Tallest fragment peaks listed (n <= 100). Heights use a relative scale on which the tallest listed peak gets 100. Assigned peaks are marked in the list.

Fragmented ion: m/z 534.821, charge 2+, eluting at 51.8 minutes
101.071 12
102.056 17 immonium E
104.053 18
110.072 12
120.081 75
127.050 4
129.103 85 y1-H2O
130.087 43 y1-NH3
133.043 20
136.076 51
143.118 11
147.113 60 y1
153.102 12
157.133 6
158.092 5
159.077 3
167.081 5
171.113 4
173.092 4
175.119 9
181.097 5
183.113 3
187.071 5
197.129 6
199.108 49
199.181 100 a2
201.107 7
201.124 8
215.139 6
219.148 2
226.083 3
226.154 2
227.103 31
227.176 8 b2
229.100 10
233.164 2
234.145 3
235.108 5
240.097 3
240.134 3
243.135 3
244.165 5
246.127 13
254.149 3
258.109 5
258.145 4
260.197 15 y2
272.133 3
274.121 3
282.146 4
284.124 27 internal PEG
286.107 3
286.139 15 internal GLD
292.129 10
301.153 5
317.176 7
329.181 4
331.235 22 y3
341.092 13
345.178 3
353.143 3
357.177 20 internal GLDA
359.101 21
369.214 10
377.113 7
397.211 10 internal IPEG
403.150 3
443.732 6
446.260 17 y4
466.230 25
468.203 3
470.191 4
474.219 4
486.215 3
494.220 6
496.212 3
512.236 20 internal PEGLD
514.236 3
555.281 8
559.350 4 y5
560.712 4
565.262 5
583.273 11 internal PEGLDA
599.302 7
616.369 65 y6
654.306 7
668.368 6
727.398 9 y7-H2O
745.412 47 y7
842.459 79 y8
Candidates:
#1 LIPEGLDALK	near certain
Formula: C49H85N11O15
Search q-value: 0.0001
Measured neutral mass: 1067.627 Da

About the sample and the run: The sample: material: cell pellet. Digestion of the proteins employed trypsin. MS instrument: Q Exactive.